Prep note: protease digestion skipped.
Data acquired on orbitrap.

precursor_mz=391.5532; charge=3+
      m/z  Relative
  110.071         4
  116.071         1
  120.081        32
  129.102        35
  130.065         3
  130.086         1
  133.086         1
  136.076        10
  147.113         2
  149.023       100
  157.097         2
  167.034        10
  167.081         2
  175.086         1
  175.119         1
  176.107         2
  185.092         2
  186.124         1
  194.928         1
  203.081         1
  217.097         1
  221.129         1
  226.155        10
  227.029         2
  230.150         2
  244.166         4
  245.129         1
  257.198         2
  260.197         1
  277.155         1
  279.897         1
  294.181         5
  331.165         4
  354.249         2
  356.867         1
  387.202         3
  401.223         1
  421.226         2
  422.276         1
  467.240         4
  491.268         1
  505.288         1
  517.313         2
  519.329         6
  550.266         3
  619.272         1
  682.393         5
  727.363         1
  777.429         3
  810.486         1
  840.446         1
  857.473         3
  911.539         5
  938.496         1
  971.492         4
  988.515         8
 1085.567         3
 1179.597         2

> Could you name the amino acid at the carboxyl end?
Phenylalanine (F)

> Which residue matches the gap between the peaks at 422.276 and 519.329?
The separation is 97.053, consistent with proline (P) at residue mass 97.053.

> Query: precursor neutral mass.
Subtract 1.00728 from the m/z and multiply the result by 3: 1171.638 Da.

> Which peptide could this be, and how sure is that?
* NFTKYPKKF	confident

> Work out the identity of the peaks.
y2 (294.181), y3 (422.276), y4 (519.329), y5 (682.393), y6 (810.486), y7 (911.539), y2-NH3 (277.155), int(PKK) (354.249), int(KYPK) (517.313), imm(F) (120.081), imm(Y) (136.076)

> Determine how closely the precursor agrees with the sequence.
Calculated m/z: 391.5536; error: -1.0 ppm.